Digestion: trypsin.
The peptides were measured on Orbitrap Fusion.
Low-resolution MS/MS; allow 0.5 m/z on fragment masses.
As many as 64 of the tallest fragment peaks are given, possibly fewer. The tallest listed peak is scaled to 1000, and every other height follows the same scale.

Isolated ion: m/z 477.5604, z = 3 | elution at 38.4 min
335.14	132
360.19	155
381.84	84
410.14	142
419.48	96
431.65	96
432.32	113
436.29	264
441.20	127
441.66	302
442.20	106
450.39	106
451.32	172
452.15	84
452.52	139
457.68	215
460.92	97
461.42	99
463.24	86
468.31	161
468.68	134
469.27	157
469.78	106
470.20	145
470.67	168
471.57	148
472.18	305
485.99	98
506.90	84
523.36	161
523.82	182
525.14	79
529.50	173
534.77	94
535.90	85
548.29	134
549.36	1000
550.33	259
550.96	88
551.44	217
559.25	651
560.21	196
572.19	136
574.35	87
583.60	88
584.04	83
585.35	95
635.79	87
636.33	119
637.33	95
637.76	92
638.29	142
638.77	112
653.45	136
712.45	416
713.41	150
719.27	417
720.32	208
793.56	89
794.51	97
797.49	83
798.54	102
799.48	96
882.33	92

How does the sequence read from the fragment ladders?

Neutral precursor mass: 1429.659 Da, from m/z 477.5604 at charge 3+.

y series from the C-terminal end, starting value H2O + H+ (19.018):
y2 335.14: +316.12 = tentatively C(+57.02) + R, order unknown
y3 472.18: +137.04 = H
y4 559.25: +87.07 = S
y5 719.27: +160.02 = C(+57.02)
y6 882.33: +163.06 = Y
From: last y ion; to: whole peptide (MH+); difference: 548.34 = tentatively D + E, or F + P, or L/I + M, or M(+15.99) + P, after taking off the terminal +304.21, order unknown

b series, N-terminal end first, starting from the mass of a proton (1.007):
b1 436.29: +435.28 = M with the terminal +304.21
b2 549.36: +113.07 = L/I
b3 712.45: +163.09 = Y

Partial sequence: (tmtpro)-MLYC(cam)SH<gap 316.12>. Leu and Ile weigh the same, so both are written L.

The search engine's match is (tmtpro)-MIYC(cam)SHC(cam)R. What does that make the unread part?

C(cam)R accounts for the 316.12 gap (calc. 316.132).
Peptide mass: 1429.659 Da (calculated).

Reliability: 99%
Fragment annotation:
- y2, 335.14
- y5++, 360.19
- b1, 436.29
- y6++, 441.66
- y3, 472.18
- b2, 549.36
- b2 isotope, 550.33
- y4, 559.25
- y4 isotope, 560.21
- b3, 712.45
- b3 isotope, 713.41
- y5, 719.27
- y5 isotope, 720.32
- y6, 882.33